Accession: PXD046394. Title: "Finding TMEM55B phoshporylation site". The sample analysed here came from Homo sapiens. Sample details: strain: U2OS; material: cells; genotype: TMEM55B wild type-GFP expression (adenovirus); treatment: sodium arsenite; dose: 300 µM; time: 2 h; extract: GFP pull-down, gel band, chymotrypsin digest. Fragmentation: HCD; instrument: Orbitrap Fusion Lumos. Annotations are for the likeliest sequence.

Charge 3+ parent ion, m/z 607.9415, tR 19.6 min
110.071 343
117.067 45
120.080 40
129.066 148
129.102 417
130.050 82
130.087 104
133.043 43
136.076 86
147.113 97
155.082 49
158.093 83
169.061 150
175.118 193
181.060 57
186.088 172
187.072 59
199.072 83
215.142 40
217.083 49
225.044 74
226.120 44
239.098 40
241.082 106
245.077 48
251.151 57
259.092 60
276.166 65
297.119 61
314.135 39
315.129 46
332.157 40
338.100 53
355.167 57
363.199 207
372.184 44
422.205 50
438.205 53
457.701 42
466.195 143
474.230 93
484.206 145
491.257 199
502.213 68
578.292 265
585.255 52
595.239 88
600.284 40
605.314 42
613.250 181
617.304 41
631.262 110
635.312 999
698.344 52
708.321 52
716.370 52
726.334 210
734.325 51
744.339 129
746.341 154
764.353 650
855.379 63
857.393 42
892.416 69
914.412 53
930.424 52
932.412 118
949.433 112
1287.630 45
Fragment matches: 175.118: y1, 276.166: y2, 363.199: y3, 491.257: y4, 578.292: y5, 635.312: y6, 764.353: y7, 892.416: y8, 949.433: y9, 245.077: b2, 502.213: b4, 631.262: b5, 744.339: b6, 158.093: y1-NH3, 474.230: y4-NH3, 617.304: y6-H2O, 746.341: y7-H2O, 438.205: y8-NH3^2, 932.412: y9-NH3, 355.167: b3-H2O, 484.206: b4-H2O, 613.250: b5-H2O, 726.334: b6-H2O, 855.379: b7-H2O, 585.255: b10-H2O^2, 217.083: a2, 169.061: int(EG-H2O), 186.088: int(GQ), 187.072: int(EG), 241.082: int(EE-H2O), 259.092: int(EE), 297.119: int(EGQ-H2O), 315.129: int(EGQ)
Match: EDKEELEGQEGSQSTR
Match confidence: 99%
Modifications: none; Precursor mass error: +0.1 ppm; Explained intensity: 64%; Protein match: Coiled-coil domain-containing protein 9B (CCDC9B, Q6ZUT6); Location: 345-360; Organism: Homo sapiens; Measured neutral mass: 1820.803 Da; Order not fixed by the main ion series: E1-D2, K3-E4